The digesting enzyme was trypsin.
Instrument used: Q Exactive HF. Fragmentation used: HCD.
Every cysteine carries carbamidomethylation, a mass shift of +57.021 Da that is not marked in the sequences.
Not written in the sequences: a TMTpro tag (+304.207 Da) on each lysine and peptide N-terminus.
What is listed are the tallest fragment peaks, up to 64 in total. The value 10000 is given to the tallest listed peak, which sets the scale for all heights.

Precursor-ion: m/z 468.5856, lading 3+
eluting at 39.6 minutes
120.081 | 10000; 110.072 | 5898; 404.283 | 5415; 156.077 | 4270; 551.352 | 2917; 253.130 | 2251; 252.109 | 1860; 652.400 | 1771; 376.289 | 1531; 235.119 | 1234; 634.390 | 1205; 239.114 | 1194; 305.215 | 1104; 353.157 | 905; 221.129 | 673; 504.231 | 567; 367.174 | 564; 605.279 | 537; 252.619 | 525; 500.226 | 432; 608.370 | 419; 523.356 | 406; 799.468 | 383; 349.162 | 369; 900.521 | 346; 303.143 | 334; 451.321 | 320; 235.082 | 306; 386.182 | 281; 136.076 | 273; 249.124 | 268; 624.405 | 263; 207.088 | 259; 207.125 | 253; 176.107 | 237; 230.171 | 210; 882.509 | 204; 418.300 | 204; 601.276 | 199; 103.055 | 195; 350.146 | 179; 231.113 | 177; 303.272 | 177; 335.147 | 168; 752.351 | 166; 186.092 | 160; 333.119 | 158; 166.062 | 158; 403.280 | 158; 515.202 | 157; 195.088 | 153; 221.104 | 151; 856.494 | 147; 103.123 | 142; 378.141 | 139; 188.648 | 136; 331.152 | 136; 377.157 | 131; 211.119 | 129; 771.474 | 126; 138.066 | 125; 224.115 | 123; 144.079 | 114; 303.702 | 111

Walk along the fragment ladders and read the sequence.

Neutral mass 1402.735 Da (precursor m/z 468.5856, 3+).

From the C-terminus, the y series, with water plus one proton (19.018) as its origin:
y1 156.077: +137.059 = H
y2 253.130: +97.053 = P
y3 367.174: +114.044 = N
y4 504.231: +137.057 = H
y5 605.279: +101.048 = T
y6 752.351: +147.072 = F
Last y ion to MH+: 651.39 = a stretch that the mass alone does not identify

b series from the N-terminal end, starting value H+ (1.007):
b1 404.283: +403.276 = V with the terminal +304.21
b2 551.352: +147.069 = F
b3 652.400: +101.048 = T
b4 799.468: +147.068 = F
b5 900.521: +101.053 = T

Assigned peptide VFTFTHNPH, theoretical mass 1402.732 Da.

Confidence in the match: firm
Marked peaks:
y1: 156.08
y2: 253.13
y3: 367.17
y4: 504.23
y4^2: 252.62
y5: 605.28
y5^2: 303.14
y6: 752.35
b1: 404.28
b2: 551.35
b3: 652.40
b4: 799.47
b5: 900.52
y1-H2O: 138.07
y2-H2O: 235.12
y3-H2O: 349.16
y3-NH3: 350.15
b3-H2O: 634.39
b5-H2O: 882.51
a1: 376.29
a2: 523.36
a3: 624.41
a4: 771.47
internal-TH-CO: 211.12
internal-TH-H2O: 221.10
internal-FT-CO: 221.13
internal-HN-CO: 224.12
internal-FT-H2O: 231.11
internal-TH: 239.11
internal-FT: 249.12
internal-HN: 252.11
internal-THN-H2O: 335.15
internal-THN: 353.16
internal-FTH: 386.18
internal-FTHN: 500.23
immonium H: 110.07
immonium F: 120.08
cleaved tag: 305.22